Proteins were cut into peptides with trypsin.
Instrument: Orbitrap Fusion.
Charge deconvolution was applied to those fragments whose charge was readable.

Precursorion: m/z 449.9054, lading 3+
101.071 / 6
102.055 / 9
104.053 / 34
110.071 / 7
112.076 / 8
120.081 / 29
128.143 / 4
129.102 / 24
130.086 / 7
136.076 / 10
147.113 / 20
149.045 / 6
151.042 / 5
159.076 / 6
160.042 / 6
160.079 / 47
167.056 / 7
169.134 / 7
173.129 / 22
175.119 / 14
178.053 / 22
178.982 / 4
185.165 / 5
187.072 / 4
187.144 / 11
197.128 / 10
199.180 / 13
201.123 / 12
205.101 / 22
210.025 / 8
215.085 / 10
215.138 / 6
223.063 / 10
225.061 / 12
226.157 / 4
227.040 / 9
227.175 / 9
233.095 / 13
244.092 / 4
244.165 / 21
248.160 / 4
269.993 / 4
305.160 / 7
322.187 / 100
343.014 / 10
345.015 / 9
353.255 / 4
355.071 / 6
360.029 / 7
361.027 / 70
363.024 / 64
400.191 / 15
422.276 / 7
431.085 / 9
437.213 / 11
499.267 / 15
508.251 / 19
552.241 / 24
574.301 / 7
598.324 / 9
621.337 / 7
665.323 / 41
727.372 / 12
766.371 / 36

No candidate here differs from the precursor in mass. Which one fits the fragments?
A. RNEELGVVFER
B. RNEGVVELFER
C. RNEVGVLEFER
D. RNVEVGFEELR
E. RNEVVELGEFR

Option: E; peptide: RNEVVELGEFR. Ion matches (b and y): 2 for A, 2 for B, 3 for C, 3 for D and 8 for E.

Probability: 0.99
Assignments: 102.055 (imm. E), 120.081 (imm. F), 175.119 (y1), 305.160 (y2-NH3), 322.187 (y2), 400.191 (b3), 499.267 (b4), 508.251 (y4), 598.324 (b5), 621.337 (y5), 727.372 (b6)